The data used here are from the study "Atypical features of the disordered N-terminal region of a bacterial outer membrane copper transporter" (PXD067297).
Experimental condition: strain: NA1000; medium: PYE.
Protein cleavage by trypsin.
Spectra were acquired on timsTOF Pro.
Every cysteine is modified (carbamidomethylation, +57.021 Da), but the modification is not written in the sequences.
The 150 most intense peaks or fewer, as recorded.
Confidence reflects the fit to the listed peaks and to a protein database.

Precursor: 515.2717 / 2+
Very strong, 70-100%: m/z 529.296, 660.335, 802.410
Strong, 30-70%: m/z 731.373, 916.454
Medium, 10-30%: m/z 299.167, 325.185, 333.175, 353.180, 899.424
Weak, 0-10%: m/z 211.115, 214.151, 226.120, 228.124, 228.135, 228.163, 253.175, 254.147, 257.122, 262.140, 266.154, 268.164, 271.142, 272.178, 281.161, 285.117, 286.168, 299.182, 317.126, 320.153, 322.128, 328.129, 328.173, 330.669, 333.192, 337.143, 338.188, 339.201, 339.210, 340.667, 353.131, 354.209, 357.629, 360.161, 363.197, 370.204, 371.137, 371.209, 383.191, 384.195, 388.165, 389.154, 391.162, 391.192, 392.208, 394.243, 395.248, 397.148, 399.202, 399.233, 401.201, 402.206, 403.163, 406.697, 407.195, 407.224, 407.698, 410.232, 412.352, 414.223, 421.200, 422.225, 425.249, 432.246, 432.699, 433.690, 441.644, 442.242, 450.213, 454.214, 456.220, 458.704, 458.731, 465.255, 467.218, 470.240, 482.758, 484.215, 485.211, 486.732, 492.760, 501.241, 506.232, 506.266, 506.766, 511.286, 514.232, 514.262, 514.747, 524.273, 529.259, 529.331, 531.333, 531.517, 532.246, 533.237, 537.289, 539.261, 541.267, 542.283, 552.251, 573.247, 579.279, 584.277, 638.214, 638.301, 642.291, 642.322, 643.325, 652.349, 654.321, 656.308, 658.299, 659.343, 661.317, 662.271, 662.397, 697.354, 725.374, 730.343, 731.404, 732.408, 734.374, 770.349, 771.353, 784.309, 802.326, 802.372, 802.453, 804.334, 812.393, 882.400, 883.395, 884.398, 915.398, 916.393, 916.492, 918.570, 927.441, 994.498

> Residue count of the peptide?
Residue count: 10.

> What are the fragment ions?
b2 at 228.135, internal NAA at 257.122, y2 at 262.140, internal PVA at 268.164, b3-H2O at 281.161, b3 at 299.167, y6 2+ at 330.669, y3 at 333.175, b4-NH3 at 353.180, b4 at 370.204, internal PVAD at 383.191, internal NAAM at 388.165, internal AMPV at 399.202, y4 at 432.246, y9-NH3 2+ at 450.213, y9 2+ at 458.731, b5-NH3 at 484.215, b5 at 501.241, parent-H2O 2+ at 506.266, parent-H2O 2+ M+1 at 506.766, y5-H2O at 511.286, y5 at 529.296, y6-H2O at 642.322, y6-H2O M+1 at 643.325, y6 at 660.335, b7 at 697.354, y7 at 731.373, y8 at 802.410, y9-NH3 at 899.424, y9 at 916.454

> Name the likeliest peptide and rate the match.
INAAMPVADK (99%)

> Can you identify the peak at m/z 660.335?
Identity of m/z 660.335: y6 - the last 6 residues (MPVADK), charge 1+.

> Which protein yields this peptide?
Porin (CCNA_02741, A0A0H3CBE4), residues 158 to 167.